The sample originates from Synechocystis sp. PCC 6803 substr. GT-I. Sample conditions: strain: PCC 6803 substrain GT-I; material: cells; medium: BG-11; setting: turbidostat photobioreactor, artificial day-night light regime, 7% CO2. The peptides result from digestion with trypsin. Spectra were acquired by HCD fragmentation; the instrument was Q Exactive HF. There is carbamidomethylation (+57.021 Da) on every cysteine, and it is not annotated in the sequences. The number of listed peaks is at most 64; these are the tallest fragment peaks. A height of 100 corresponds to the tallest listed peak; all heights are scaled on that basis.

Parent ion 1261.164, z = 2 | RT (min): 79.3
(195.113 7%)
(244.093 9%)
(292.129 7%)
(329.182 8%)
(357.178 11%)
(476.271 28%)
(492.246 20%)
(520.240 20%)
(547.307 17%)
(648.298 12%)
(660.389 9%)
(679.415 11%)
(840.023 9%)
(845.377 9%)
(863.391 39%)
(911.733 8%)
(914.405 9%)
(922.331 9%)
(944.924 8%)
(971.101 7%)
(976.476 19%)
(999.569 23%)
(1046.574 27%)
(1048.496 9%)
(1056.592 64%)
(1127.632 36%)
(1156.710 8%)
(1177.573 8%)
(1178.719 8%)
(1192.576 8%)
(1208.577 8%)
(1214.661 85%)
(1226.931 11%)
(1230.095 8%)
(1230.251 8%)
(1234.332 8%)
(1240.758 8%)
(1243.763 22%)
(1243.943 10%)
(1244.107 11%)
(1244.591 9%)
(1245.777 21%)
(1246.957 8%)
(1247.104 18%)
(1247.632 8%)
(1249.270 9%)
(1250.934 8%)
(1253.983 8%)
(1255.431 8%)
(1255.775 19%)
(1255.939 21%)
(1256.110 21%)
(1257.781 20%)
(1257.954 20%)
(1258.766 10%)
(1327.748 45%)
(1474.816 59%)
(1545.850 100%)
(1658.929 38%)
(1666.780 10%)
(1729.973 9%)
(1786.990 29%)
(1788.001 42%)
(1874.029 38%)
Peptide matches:
- AGDLYQSGAIAFLSAGPELLASLEK (99%)
PTMs: none | Molecular formula: C114H181N27O37 | Intensity explained: 63% | Bonds covered: 17 of 24 | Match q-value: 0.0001 | Taxon: Synechocystis sp. | Measured neutral mass: 2520.313 Da | Stretches of unproven order: A1-D3, P17-L19, S22-K25
Fragment annotation: y4 = 476.271; y5 = 547.307; y6 = 660.389; y9 = 999.569; y10 = 1056.592; y11 = 1127.632; y12 = 1214.661; y13 = 1327.748; y14 = 1474.816; y15 = 1545.850; y16 = 1658.929; y17 = 1729.973; y18 = 1786.990; y19 = 1874.029; b3 = 244.093; b4 = 357.178; b5 = 520.240; b6 = 648.298; b9 = 863.391; b10 = 976.476; b9-18 = 845.377; a4 = 329.182; a5 = 492.246; internal YQ = 292.129; y18 13C = 1788.001